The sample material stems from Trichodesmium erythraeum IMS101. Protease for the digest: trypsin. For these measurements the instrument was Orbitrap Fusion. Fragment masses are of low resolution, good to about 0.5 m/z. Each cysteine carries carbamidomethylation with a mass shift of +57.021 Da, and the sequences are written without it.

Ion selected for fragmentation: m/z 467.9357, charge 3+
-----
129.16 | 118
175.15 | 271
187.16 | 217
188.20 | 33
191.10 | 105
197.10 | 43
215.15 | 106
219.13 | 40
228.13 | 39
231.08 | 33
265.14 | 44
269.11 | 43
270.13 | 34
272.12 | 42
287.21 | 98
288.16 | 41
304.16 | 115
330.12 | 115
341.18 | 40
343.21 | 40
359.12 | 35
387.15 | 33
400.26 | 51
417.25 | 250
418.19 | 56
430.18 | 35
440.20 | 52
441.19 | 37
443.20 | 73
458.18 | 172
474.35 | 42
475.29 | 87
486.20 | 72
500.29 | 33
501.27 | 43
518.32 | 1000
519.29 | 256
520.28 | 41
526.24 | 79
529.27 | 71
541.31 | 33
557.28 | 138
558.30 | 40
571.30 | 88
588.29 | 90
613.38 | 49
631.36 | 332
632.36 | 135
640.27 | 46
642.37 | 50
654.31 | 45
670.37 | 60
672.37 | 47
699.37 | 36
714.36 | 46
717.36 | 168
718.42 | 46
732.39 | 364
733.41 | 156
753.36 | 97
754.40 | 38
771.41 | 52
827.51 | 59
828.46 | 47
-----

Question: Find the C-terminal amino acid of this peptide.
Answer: Residue: arginine (R).

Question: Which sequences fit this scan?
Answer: VKDDVLTITLER
Confidence: near certain, 99%
Runners-up: n/a

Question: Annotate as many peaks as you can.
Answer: y1+ (175.15), b2+ (228.13), y2-NH3+ (287.21), y2+ (304.16), b3+ (343.21), y3-NH3+ (400.26), y3+ (417.25), y3+ isotope (418.19), b4-H2O+ (440.20), b4+ (458.18), y4-H2O+ (500.29), y4-NH3+ (501.27), y4+ (518.32), y4+ isotope (519.29), b5+ (557.28), b5+ isotope (558.30), y10++ (588.29), y5-H2O+ (613.38), y5+ (631.36), y5+ isotope (632.36), b6+ (670.37), y6+ (732.39), y6+ isotope (733.41), b7-H2O+ (753.36), b7+ (771.41), y7-H2O+ (827.51)

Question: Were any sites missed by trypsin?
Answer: The enzyme failed to cut after K2, giving a count of 1.

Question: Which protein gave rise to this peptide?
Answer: DNA topoisomerase 1 (topA, Q11AC4), residues 767 to 778.

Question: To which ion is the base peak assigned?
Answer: The ion at m/z 518.32 is y4+, corresponding to the last 4 residues (TLER), charge 1+.